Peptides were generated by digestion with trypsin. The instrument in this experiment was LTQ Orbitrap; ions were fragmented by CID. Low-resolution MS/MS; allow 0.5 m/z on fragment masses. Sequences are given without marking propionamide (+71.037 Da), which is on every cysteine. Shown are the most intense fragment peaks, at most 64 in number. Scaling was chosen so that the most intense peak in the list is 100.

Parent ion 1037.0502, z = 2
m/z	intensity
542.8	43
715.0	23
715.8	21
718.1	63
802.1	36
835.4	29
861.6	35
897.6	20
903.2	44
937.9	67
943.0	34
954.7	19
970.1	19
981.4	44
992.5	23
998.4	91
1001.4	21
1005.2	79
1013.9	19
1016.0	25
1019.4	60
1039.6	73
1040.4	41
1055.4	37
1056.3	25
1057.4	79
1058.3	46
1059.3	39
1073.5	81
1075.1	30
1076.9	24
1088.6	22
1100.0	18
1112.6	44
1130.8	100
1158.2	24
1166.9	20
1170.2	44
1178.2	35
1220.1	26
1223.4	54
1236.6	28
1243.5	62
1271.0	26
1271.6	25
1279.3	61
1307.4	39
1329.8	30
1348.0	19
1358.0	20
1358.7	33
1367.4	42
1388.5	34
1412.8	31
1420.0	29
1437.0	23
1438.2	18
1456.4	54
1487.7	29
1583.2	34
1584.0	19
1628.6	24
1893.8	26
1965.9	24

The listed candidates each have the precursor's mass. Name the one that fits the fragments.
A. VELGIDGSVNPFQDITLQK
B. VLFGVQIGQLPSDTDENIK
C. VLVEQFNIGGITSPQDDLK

Option: C; peptide: VLVEQFNIGGITSPQDDLK.

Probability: 99%
Peak labels:
y6+: 715.0
y7+: 802.1
y8+: 903.2
y10+: 1073.5
y12+: 1243.5
b10+: 1057.4
b12+: 1271.6
b13+: 1358.7
y14-NH3+: 1487.7
b10+ isotope: 1058.3